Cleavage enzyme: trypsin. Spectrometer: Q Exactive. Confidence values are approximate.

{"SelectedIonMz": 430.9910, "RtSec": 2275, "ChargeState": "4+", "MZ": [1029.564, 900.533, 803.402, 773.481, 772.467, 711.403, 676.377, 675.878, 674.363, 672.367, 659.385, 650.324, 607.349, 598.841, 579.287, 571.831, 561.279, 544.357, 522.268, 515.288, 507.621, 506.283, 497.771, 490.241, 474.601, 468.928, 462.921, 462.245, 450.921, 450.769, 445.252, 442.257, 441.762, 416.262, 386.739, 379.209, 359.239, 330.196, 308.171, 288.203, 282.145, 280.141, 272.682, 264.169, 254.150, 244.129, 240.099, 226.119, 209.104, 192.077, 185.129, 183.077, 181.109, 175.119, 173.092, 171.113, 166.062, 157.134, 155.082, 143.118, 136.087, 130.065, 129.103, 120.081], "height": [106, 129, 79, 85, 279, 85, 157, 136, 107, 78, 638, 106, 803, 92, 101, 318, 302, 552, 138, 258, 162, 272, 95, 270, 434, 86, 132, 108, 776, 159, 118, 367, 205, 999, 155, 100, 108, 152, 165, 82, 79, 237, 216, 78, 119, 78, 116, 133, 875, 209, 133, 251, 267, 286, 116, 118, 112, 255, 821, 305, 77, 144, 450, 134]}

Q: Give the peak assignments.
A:
175.119	y1 +R
288.203	y2 +L
359.239	y3 +A
416.262	y4 +G
544.357	y5 +K
272.682	y5++
659.385	y6 +D
330.196	y6++
772.467	y7 +L
386.739	y7++
900.533	y8 +Q
450.769	y8++
1029.564	y9 +E
515.288	y9++
571.831	y10++ +I
607.349	y11++ +A
675.878	y12++ +H
450.921	y12+++
711.403	y13++ +A
474.601	y13+++
507.621	y14+++ +V
579.287	b6
264.169	y5-NH3++
441.762	y8-H2O++
442.257	y8-NH3++
506.283	y9-H2O++
598.841	y11-NH3++
183.077	b2-H2O
282.145	b3-H2O
490.241	b5-H2O
561.279	b6-H2O
674.363	b7-H2O
803.402	b8-H2O
173.092	a2
143.118	int AV-CO
157.134	int AI-CO
171.113	int AV
181.109	int AH-CO
185.129	int AI
209.104	int AH
244.129	int DK
280.141	int AHA
308.171	int VAH
379.209	int AVAH
676.377	y12++ isotope

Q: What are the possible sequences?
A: EAVAHAIEQLDKGALR (secure, 99%)

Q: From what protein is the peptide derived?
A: 2,3,4,5-tetrahydropyridine-2,6-dicarboxylate N-succinyltransferase (dapD, A0AA88Z4L9, Burkholderia cepacia), residues 30 to 45 (not unique: other genes encoding it, 1).

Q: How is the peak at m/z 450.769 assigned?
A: You are looking at y8++ at m/z 450.769, which corresponds to the last 8 residues (QLDKGALR), charge 2+.

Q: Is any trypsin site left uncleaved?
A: After K12; 1 in total.